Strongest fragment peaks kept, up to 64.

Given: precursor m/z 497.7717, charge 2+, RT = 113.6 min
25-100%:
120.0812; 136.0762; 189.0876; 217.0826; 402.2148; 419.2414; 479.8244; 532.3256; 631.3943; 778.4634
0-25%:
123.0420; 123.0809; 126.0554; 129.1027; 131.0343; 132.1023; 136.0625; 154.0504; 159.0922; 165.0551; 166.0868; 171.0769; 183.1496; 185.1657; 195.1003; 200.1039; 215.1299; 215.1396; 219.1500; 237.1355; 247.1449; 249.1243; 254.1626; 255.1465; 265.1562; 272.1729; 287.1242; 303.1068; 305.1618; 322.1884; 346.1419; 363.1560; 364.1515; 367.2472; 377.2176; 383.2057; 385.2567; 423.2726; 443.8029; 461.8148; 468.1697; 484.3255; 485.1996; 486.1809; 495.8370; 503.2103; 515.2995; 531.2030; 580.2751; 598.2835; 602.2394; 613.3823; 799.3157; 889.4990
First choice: SEFVLPRF (confidence 99%)
Mods: none
Share of listed intensity explained: 70%
Backbone bonds with an ion: 6 of 7
Protein match: E3 ubiquitin-protein ligase UBR3 (UBR3, Q6ZT12)
Location: 206-213
Protein's organism: Homo sapiens
Neutral mass: 993.529 Da
Fragment annotation:
120.0812	Imm-F
166.0868	y1+
189.0876	a2+
217.0826	b2+
219.1500	internal FV-CO
247.1449	internal FV
254.1626	internal PR
305.1618	y2-NH3+
322.1884	y2+
346.1419	b3-H2O+
364.1515	b3+
367.2472	internal LPR
402.2148	y3-NH3+
419.2414	y3+
515.2995	y4-NH3+
532.3256	y4+
631.3943	y5+
778.4634	y6+
889.4990	y7-H2O+

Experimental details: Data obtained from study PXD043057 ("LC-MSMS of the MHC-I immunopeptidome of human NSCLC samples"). Taxon: Homo sapiens. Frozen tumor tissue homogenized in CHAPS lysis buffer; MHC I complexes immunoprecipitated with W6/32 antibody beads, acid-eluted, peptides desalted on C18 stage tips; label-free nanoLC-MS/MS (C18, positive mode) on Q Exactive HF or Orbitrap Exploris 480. Sample details: material: lung tumor tissue; clinical group: non-small cell lung carcinoma; extract: MHC class I immunoprecipitation (W6/32), eluted peptides. Enzyme field: none; sample not digested.